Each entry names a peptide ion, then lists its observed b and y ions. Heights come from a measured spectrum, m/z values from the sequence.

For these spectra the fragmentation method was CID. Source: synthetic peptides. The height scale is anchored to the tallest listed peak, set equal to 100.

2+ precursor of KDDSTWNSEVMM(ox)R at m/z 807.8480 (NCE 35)
244.129	6	b2
322.154	6	y2
359.156	29	b3
384.673	3	y6++
424.183	2	b7++
441.694	3	y7++
446.188	8	b4
453.195	22	y3
532.220	1	b9++
547.236	14	b5
552.263	31	y4
581.754	1	b10++
585.258	6	y9++
628.774	2	y10++
647.274	2	b11++
681.306	21	y5
686.287	7	y11++
720.792	5	b12++
733.315	52	b6
768.338	100	y6
847.358	10	b7
882.381	62	y7
934.390	7	b8
1063.433	27	b9
1068.460	53	y8
1162.501	23	b10
1169.508	23	y9
1256.540	44	y10
1293.542	12	b11
1371.567	22	y11
1440.577	7	b12
1486.594	31	y12

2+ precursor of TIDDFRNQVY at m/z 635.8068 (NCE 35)
182.081	1	y1
215.139	4	b2
281.150	5	y2
330.166	3	b3
340.180	1	y5++
374.685	1	b6++
409.208	1	y3
413.714	1	y6++
431.706	2	b7++
445.193	2	b4
471.227	1	y7++
495.736	13	b8++
523.251	3	y4
528.741	6	y8++
545.270	100	b9++
585.283	1	y9++
592.261	1	b5
679.352	4	y5
748.362	4	b6
826.421	4	y6
862.405	2	b7
941.448	4	y7
990.464	12	b8
1056.474	23	y8
1089.532	9	b9

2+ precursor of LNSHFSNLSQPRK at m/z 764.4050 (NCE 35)
228.134	1	b2
303.214	3	y2
315.166	3	b3
400.267	69	y3
452.225	17	b4
457.230	7	b8++
465.262	1	y8++
528.325	27	y4
599.294	42	b5
607.325	37	y10++
613.302	2	b11++
615.357	49	y5
650.841	61	y11++
686.326	14	b6
691.352	54	b12++
707.863	33	y12++
728.441	35	y6
800.369	12	b7
842.484	29	y7
913.453	35	b8
929.516	100	y8
1000.485	15	b9
1076.585	77	y9
1128.543	59	b10
1213.644	6	y10
1225.596	1	b11
1300.676	5	y11
1381.697	3	b12

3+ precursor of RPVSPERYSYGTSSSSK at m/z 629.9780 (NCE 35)
204.608	1	y4++
234.145	9	y2
248.124	1	y5++
254.161	1	b2
269.161	1	b5++
321.177	6	y3
327.159	1	y7++
333.682	1	b6++
353.230	2	b3
408.209	5	y4
411.733	15	b7++
440.262	5	b4
452.206	1	y9++
493.264	4	b8++
495.241	6	y5
533.738	2	y10++
536.780	8	b9++
537.314	8	b5
596.289	7	y6
611.789	30	y11++
618.312	100	b10++
646.823	12	b11++
653.310	14	y7
666.357	22	b6
676.310	4	y12++
697.347	19	b12++
724.836	6	y13++
740.863	29	b13++
768.352	13	y14++
784.379	38	b14++
816.373	10	y8
817.886	8	y15++
822.458	3	b7
827.895	65	b15++
866.413	87	y16++
871.411	85	b16++
903.405	8	y9
985.521	1	b8
1066.469	8	y10
1072.553	1	b9
1222.570	1	y11
1235.617	1	b10
1351.612	1	y12
1393.686	1	b12
1448.665	1	y13
1480.718	1	b13
1535.697	1	y14
1567.750	1	b14
1731.818	1	y16

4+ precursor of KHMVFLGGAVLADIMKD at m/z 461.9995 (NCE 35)
134.045	6	y1
166.095	2	b4+++
197.094	4	y3++
199.104	4	b3++
215.118	3	b5+++
248.639	2	b4++
253.636	9	y4++
262.140	12	y2
266.161	3	b2
271.820	3	b7+++
311.149	15	y5++
314.506	3	b9+++
346.668	35	y6++
378.715	7	b6++
385.223	19	b11+++
393.180	43	y3
397.202	11	b3
403.210	28	y7++
407.226	12	b7++
408.902	63	b12+++
447.245	57	b13+++
452.744	63	y8++
471.255	15	b9++
484.939	20	b14+++
488.263	6	y9++
506.264	29	y4
516.773	4	y10++
520.789	100	b10++
528.619	5	b15+++
545.284	5	y11++
571.318	94	b16+++
572.965	8	y16+++
577.331	78	b11++
601.826	4	y12++
612.850	34	b12++
621.291	43	y5
643.338	9	b5
670.363	89	b13++
675.360	3	y13++
692.328	22	y6
726.905	10	b14++
756.423	1	b6
790.415	7	y15++
792.425	35	b15++
805.412	4	y7
813.444	1	b7
870.465	1	b8
941.503	1	b9
1032.539	1	y10
1040.571	1	b10

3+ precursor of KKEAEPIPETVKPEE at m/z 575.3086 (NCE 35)
229.142	1	b4++
257.197	1	b2
277.103	1	y2
293.663	1	b5++
301.163	1	y5++
342.190	1	b6++
351.687	1	y6++
374.156	1	y3
386.240	1	b3
398.732	20	b7++
416.208	1	y7++
447.258	2	b8++
457.277	1	b4
464.735	100	y8++
502.251	2	y4
511.779	2	b9++
521.277	1	y9++
562.303	2	b10++
586.320	2	b5
601.319	1	y5
611.838	1	b11++
634.324	1	y11++
669.843	1	y12++
675.885	1	b12++
683.372	1	b6
702.367	5	y6
724.411	1	b13++
734.364	1	y13++
788.933	3	b14++
796.456	42	b7
798.412	4	y14++
831.409	2	y7
893.509	1	b8
928.462	18	y8
1022.552	1	b9
1041.546	1	y9
1123.599	1	b10
1138.599	1	y10
1222.668	1	b11

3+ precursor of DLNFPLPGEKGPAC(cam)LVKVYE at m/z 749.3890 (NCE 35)
229.118	1	b2
311.124	2	y2
343.161	6	b3
410.192	1	y3
490.230	11	b4
491.257	2	y8++
538.287	1	y4
539.784	1	y9++
556.293	1	b10++
568.294	1	y10++
587.282	1	b5
632.342	2	y11++
633.330	1	b12++
637.356	1	y5
668.848	1	b13++
696.863	2	y12++
700.366	6	b6
725.374	2	y13++
773.900	18	y14++
797.419	1	b7
805.406	3	b15++
830.442	4	y15++
854.441	1	b8
854.940	2	b16++
878.969	100	y16++
910.470	1	y7
952.503	13	y17++
968.522	4	b18++
981.507	1	y8
983.483	2	b9
1009.524	13	y18++
1050.053	8	b19++
1078.560	1	y9
1111.578	1	b10
1135.582	1	y10
1168.600	1	b11
1263.677	1	y11
1336.690	1	b13
1496.720	1	b14
1609.804	1	b15

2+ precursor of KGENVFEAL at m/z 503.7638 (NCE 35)
186.124	1	b2
203.139	28	y2
215.108	1	b4++
264.642	1	b5++
315.166	2	b3
332.182	9	y3
338.177	1	b6++
402.698	11	b7++
429.209	15	b4
438.217	69	b8++
479.250	31	y4
528.278	34	b5
578.318	2	y5
675.346	20	b6
692.361	1	y6
804.389	72	b7
821.404	1	y7
875.426	100	b8
878.425	1	y8

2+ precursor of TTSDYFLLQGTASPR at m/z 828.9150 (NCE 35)
272.172	29	y2
290.135	1	b3
358.688	1	y7++
359.204	70	y3
405.162	3	b4
415.230	1	y8++
430.241	22	y4
471.772	1	y9++
531.289	25	y5
545.306	1	y10++
568.225	6	b5
588.310	100	y6
684.351	1	y12++
715.293	11	b6
716.369	70	y7
727.867	5	y13++
778.391	1	y14++
828.377	1	b7
941.461	28	b8
942.537	45	y9
1069.520	43	b9
1089.605	28	y10
1126.542	15	b10
1227.589	16	b11
1252.668	8	y11
1298.626	50	b12
1367.695	24	y12
1385.658	42	b13
1454.727	3	y13
1482.711	1	b14

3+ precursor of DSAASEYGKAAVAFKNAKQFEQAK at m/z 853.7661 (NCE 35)
274.103	2	b3
345.140	4	b4
346.208	4	y3
375.693	1	y6++
432.173	2	b5
439.740	1	y7++
455.201	2	b9++
475.251	3	y4
475.259	3	y8++
490.720	1	b10++
526.238	3	b11++
532.280	10	y9++
561.215	4	b6
596.328	6	y10++
611.291	4	b13++
622.320	10	y5
669.862	10	y11++
705.380	12	y12++
724.278	8	b7
748.873	8	b15++
750.378	15	y6
754.915	7	y13++
781.300	12	b8
790.433	16	y14++
825.952	30	y15++
841.413	20	b17++
878.473	14	y7
889.999	9	y16++
905.460	11	b18++
909.395	6	b9
918.510	52	y17++
949.510	14	y8
969.489	3	b19++
980.432	5	b10
1000.042	63	y18++
1043.024	8	b20++
1051.469	7	b11
1063.553	32	y9
1064.563	42	y19++
1108.079	100	y20++
1143.598	31	y21++
1150.537	9	b12
1171.574	13	b22++
1179.116	4	y22++
1191.648	7	y10
1207.093	16	b23++
1221.575	8	b13
1222.632	3	y23++
1338.716	6	y11
1368.643	6	b14
1409.754	4	y12
1496.738	2	b15
1508.822	1	y13
1579.859	1	y14
1650.896	1	y15
1681.818	1	b17
1778.991	1	y16

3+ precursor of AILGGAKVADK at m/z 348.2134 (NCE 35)
147.113	1	y1
167.092	1	y3++
185.128	8	b2
216.626	1	y4++
262.140	1	y2
280.674	1	y5++
298.213	1	b3
306.197	1	b7++
316.192	1	y6++
333.177	1	y3
355.234	1	b4
373.214	7	y8++
391.250	1	b9++
412.255	1	b5
429.756	100	y9++
432.245	1	y4
448.764	1	b10++
483.293	1	b6
486.298	3	y10++
560.340	1	y5
611.388	1	b7
631.377	1	y6
688.399	1	y7
710.456	1	b8
745.420	1	y8
781.493	1	b9

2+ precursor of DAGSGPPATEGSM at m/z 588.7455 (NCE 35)
187.071	9	b2
237.090	9	y2
244.093	7	b3
294.112	16	y3
331.125	23	b4
388.146	24	b5
423.154	24	y4
485.199	15	b6
524.202	100	y5
582.252	6	b7
595.239	10	y6
653.289	81	b8
692.292	19	y7
754.337	37	b9
789.345	60	y8
846.366	45	y9
883.379	45	b10
933.398	12	y10
940.401	17	b11
990.420	5	y11
1027.433	56	b12
1061.457	1	y12

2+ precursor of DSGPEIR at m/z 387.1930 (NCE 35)
175.119	33	y1
203.066	39	b2
257.653	45	y4++
260.088	5	b3
286.164	34	y5++
288.203	8	y2
329.680	10	y6++
357.140	2	b4
417.246	4	y3
486.183	4	b5
514.298	38	y4
571.320	100	y5
599.267	3	b6
658.352	1	y6